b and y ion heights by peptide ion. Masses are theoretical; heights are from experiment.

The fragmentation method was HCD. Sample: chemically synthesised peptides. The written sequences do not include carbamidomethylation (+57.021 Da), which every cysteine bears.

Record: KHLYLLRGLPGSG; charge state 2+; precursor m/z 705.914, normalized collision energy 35
163.071 70 y2
220.093 60 y3
266.161 390 b2
317.146 619 y4
379.245 230 b3
430.230 30 y5
491.303 20 b8²⁺
542.309 30 b4
547.845 50 b9²⁺
596.372 10 b10²⁺
624.882 30 b11²⁺
641.867 350 y12²⁺
643.352 100 y7
655.393 30 b5
668.398 20 b12²⁺
756.436 190 y8
768.477 20 b6
869.520 270 y9
924.578 20 b7
981.599 20 b8
1032.584 999 y10
1094.683 130 b9
1145.668 989 y11
1282.727 100 y12

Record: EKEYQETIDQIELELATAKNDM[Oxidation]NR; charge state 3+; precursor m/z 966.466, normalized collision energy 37
175.119 344 y1
258.145 500 b2
289.162 172 y2
387.187 999 b3
432.703 69 y7²⁺
436.197 637 y3
483.227 190 y8²⁺
518.746 86 y9²⁺
550.251 241 b4
551.224 207 y4
568.759 103 b9²⁺
575.288 172 y10²⁺
632.788 190 b10²⁺
639.809 103 y11²⁺
665.267 603 y5
678.309 224 b5
689.330 121 b11²⁺
696.351 172 y12²⁺
753.852 103 b12²⁺
760.872 103 y13²⁺
793.362 637 y6
807.352 224 b6
810.394 69 b13²⁺
817.414 69 y14²⁺
864.399 568 y7
881.444 69 y15²⁺
908.400 155 b7
931.457 52 b15²⁺
938.957 69 y16²⁺
965.447 810 y8
995.499 103 y17²⁺
1021.484 276 b8
1036.484 844 y9
1046.023 69 y18²⁺
1136.511 276 b9
1149.568 517 y10
1264.569 413 b10
1278.611 310 y11
1377.653 103 b11
1391.695 172 y12
1506.696 103 b12
1520.737 190 y13
1633.821 69 y14

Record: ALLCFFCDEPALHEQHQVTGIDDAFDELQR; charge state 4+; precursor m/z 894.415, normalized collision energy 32
175.119 180 y1
185.128 999 b2
298.213 330 b3
303.178 90 y2
404.203 40 y6²⁺
416.262 190 y3
458.243 90 b4
545.304 460 y4
605.312 40 b5
660.331 519 y5
690.326 20 y12²⁺
752.380 20 b6
787.860 10 b13²⁺
803.889 10 y14²⁺
807.059 20 y21³⁺
807.400 500 y6
872.418 60 y15²⁺
878.437 340 y7
912.411 30 b7
936.448 40 y16²⁺
941.759 60 y24³⁺
990.782 100 y25³⁺
993.464 340 y8
1000.969 40 y17²⁺
1039.805 50 y26³⁺
1048.969 30 b17²⁺
1069.499 150 y18²⁺
1091.494 10 b28³⁺
1093.149 90 y27³⁺
1108.491 430 y9
1126.041 40 y19²⁺
1130.843 20 y28³⁺
1210.085 320 y21²⁺
1221.575 70 y10
1274.607 70 y22²⁺
1278.596 230 y11
1332.120 100 y23²⁺
1379.644 290 y12
1412.136 60 y24²⁺
1478.712 130 y13
1485.670 60 y25²⁺
1606.771 30 y14
1743.830 20 y15

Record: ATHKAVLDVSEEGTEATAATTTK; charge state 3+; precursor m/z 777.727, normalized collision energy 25
147.113 50 y1
248.160 70 y2
310.151 40 b3
349.208 190 y3
361.221 30 b7²⁺
418.735 90 b8²⁺
438.246 60 b4
450.256 300 y4
468.269 250 b9²⁺
497.756 50 y10²⁺
509.283 60 b5
511.785 230 b10²⁺
521.293 310 y5
576.306 430 b11²⁺
590.788 90 y12²⁺
592.330 390 y6
608.352 150 b6
640.828 969 b12²⁺
655.310 20 y13²⁺
669.338 460 b13²⁺
693.378 769 y7
698.826 60 y14²⁺
719.862 440 b14²⁺
721.436 150 b7
748.360 20 y15²⁺
764.415 989 y8
784.384 490 b15²⁺
819.902 470 b16²⁺
836.462 210 b8
862.415 70 y17²⁺
870.426 150 b17²⁺
893.457 609 y9
905.945 100 b18²⁺
935.531 340 b9
941.463 160 b19²⁺
947.468 30 y19²⁺
991.987 70 b20²⁺
994.505 400 y10
1022.563 160 b10
1051.527 999 y11
1151.605 140 b11
1180.569 340 y12
1280.648 90 b12
1309.612 120 y13
1337.670 50 b13
1396.644 110 y14

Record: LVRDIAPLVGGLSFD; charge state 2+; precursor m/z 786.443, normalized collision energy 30
134.045 20 y1
213.160 20 b2
281.113 609 y2
368.145 290 y3
369.261 40 b3
383.235 230 b7²⁺
439.777 200 b8²⁺
481.229 50 y4
484.288 100 b4
489.311 260 b9²⁺
517.821 270 b10²⁺
538.251 30 y5
546.332 370 b11²⁺
595.272 160 y6
597.372 220 b5
602.874 40 b12²⁺
646.390 90 b13²⁺
668.409 999 b6
694.341 80 y7
765.462 50 b7
878.546 659 b8
904.477 250 y9
975.515 40 y10
977.614 969 b9
1034.636 250 b10
1091.657 609 b11
1204.741 400 b12
1291.773 230 b13
1359.727 30 y13